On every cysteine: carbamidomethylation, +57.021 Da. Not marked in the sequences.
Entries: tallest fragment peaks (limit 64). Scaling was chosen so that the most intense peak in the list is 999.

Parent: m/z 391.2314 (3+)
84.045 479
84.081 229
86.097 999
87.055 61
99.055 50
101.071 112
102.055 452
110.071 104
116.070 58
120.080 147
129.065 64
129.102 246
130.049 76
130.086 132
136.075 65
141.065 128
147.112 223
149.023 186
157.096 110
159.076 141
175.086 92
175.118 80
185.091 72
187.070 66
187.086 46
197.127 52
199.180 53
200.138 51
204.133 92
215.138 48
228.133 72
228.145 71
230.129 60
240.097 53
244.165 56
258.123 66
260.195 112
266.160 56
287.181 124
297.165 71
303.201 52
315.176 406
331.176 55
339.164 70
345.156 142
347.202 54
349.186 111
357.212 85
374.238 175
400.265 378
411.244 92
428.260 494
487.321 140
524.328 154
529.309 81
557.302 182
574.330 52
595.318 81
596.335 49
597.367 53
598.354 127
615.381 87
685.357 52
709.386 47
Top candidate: RASLEQINLK (prob. 0.99)
Monoisotopic mass: 1170.6721 Da
Backbone bonds with an ion: 8 of 9
Protein match: Ribosomal protein L3 (110678949, Q1HR77)
Protein's organism: Aedes aegypti
Neutral mass: 1170.672 Da
Order not fixed by the main ion series: R1-A2
Fragment matches: y1 +K at 147.112 | y2 +L at 260.195 | y3 +N at 374.238 | y4 +I at 487.321 | y4 2+ at 244.165 | y5 +Q at 615.381 | b2 +RA at 228.145 | b3 +S at 315.176 | b4 +L at 428.260 | b5 +E at 557.302 | b6 +Q at 685.357 | y1-H2O at 129.102 | y1-NH3 at 130.086 | y3-NH3 at 357.212 | y5-NH3 at 598.354 | b3-H2O at 297.165 | a3 at 287.181 | a4 at 400.265 | a5 at 529.309 | internal AS-H2O at 141.065 | internal AS at 159.076 | internal IN-CO at 200.138 | internal IN at 228.133 | Imm-E-H2O at 84.045 | Imm-K-NH3 at 84.081 | Imm-L/I at 86.097 | Imm-N at 87.055 | Imm-Q at 101.071 | Imm-E at 102.055

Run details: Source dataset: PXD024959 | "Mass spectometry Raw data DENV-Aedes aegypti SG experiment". The study's record names Aedes aegypti and Dengue virus. Digestion was done with trypsin.